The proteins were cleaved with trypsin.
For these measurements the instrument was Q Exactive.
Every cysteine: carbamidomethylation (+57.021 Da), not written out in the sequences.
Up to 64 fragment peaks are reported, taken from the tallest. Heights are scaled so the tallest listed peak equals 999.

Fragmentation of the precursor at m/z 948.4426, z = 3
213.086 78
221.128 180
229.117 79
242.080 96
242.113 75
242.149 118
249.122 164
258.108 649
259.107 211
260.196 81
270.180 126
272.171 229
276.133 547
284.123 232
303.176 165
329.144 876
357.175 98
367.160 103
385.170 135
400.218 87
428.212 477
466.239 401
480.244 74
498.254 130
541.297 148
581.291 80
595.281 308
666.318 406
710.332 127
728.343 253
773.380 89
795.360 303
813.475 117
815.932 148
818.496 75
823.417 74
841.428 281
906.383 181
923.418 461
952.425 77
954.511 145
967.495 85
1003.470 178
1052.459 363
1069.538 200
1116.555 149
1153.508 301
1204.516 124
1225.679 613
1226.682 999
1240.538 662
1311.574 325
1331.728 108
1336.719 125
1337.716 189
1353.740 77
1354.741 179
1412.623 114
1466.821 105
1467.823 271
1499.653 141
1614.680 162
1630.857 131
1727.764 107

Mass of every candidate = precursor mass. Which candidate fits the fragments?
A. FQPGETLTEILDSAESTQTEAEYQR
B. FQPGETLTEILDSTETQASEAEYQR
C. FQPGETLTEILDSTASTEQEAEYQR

The answer is C, FQPGETLTEILDSTASTEQEAEYQR. Counting the matched b and y ions gives 13 for A, 14 for B and 18 for C.

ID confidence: 0.99
Assignments: 259.107 = b_2-NH3 | 276.133 = b_2 | 284.123 = PGE internal | 303.176 = y_2 | 329.144 = QEA internal | 385.170 = PGET internal | 466.239 = y_3 | 498.254 = PGETL internal | 595.281 = y_4 | 666.318 = y_5 | 773.380 = b_7 | 795.360 = y_6 | 923.418 = y_7 | 1003.470 = b_9 | 1052.459 = y_8 | 1116.555 = b_10 | 1153.508 = y_9 | 1240.538 = y_10 | 1311.574 = y_11 | 1412.623 = y_12 | 1499.653 = y_13 | 1614.680 = y_14 | 1727.764 = y_15